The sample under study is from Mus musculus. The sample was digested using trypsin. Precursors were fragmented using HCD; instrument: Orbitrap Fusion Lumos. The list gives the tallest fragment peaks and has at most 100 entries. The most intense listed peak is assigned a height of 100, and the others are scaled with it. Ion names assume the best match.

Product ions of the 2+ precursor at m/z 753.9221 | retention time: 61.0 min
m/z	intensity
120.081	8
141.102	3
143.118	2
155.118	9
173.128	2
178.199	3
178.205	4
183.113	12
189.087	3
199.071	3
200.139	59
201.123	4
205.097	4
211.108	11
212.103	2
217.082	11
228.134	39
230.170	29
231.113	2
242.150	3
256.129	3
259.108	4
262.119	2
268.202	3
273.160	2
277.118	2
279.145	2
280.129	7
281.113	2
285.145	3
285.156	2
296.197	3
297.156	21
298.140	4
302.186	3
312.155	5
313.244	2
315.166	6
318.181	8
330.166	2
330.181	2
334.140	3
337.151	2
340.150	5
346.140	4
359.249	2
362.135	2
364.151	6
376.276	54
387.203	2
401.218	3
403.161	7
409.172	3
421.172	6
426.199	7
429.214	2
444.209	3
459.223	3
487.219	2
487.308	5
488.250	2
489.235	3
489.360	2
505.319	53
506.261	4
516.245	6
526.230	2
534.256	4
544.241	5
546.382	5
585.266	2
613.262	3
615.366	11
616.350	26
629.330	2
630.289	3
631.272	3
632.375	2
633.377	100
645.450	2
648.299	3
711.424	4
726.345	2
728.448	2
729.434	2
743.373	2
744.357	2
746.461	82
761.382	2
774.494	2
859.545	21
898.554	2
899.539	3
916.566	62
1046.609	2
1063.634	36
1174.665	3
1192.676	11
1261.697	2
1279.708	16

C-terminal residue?
Lysine [K].

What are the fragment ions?
- 376.276: y1
- 505.319: y2
- 633.377: y3
- 746.461: y4
- 859.545: y5
- 916.566: y6
- 1063.634: y7
- 1192.676: y8
- 1279.708: y9
- 228.134: b2
- 315.166: b3
- 444.209: b4
- 648.299: b6
- 761.382: b7
- 359.249: y1-NH3
- 487.308: y2-H2O
- 615.366: y3-H2O
- 616.350: y3-NH3
- 728.448: y4-H2O
- 729.434: y4-NH3
- 898.554: y6-H2O
- 899.539: y6-NH3
- 1046.609: y7-NH3
- 1174.665: y8-H2O
- 1261.697: y9-H2O
- 211.108: b2-NH3
- 297.156: b3-H2O
- 298.140: b3-NH3
- 426.199: b4-H2O
- 630.289: b6-H2O
- 631.272: b6-NH3
- 743.373: b7-H2O
- 744.357: b7-NH3
- 200.139: a2
- 173.128: int(LS-CO)
- 183.113: int(LS-H2O)
- 189.087: int(SE-CO)
- 199.071: int(SE-H2O)
- 201.123: int(LS)
- 205.097: int(FG)
- 217.082: int(SE)
- 242.150: int(IQ)
- 259.108: int(EF-H2O)
- 277.118: int(EF)
- 312.155: int(LSE-H2O)
- 318.181: int(FGL)
- 330.166: int(LSE)
- 334.140: int(EFG)
- 346.140: int(SEF-H2O)
- 364.151: int(SEF)
- 421.172: int(SEFG)
- 120.081: imm F
- 230.170: tag ion

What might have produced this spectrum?
NLSEFGLIQEK[TMT6plex]
Estimated confidence: firm, 99%

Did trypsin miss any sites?
No.

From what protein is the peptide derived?
Complex I assembly factor ACAD9, mitochondrial (Acad9, Q8JZN5), residues 339 to 349.

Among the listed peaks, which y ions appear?
y1, y2, y3, y4, y5, y6, y7, y8 and y9.